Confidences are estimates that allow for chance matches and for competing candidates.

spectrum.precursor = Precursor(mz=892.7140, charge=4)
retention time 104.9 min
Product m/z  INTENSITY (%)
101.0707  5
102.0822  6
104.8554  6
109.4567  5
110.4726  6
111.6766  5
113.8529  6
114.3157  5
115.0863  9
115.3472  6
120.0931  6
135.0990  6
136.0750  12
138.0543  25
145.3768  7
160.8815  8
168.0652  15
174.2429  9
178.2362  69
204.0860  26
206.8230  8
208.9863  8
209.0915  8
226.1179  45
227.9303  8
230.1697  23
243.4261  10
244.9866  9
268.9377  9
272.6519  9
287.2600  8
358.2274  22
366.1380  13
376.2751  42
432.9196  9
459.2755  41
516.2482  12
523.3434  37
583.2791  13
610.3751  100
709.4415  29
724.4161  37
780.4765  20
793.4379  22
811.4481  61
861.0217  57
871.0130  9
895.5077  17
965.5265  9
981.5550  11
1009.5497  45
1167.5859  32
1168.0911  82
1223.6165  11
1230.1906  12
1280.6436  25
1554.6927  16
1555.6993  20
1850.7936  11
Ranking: {"(tmt)-QTPPASPTPQPAEERPPSSPVYEDAVSFK(tmt)": "90%"}
Modifications: a TMT 6/10/11-plex tag on the N-terminus and a TMT 6/10/11-plex tag on K29 | Precursor error: -0.8 ppm | Backbone bonds with an ion: 12 of 28 | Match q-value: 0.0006 | Source protein: SH3 domain-containing protein (CTTN, A0ABI8AHJ4)
Fragment assignments: 376.28 [y_1], 523.34 [y_2], 610.38 [y_3], 709.44 [y_4], 780.48 [y_5], 895.51 [y_6], 1167.59 [y_19++], 358.23 [b_1], 459.28 [b_2], 724.42 [b_5], 811.45 [b_6], 1009.55 [b_8], 793.44 [b_6-H2O], 981.56 [a_8], 226.12 [int PQ], 583.28 [int PAEER], 101.07 [imm Q], 136.08 [imm Y], 230.17 [intact tag], 1168.09 [y_19++ 13C]

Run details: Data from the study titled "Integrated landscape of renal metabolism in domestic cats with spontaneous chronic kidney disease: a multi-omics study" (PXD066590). Organism(s): Felis catus. Sample conditions: material: kidney cortex. Proteolysis: trypsin. The instrument was Orbitrap Fusion Lumos.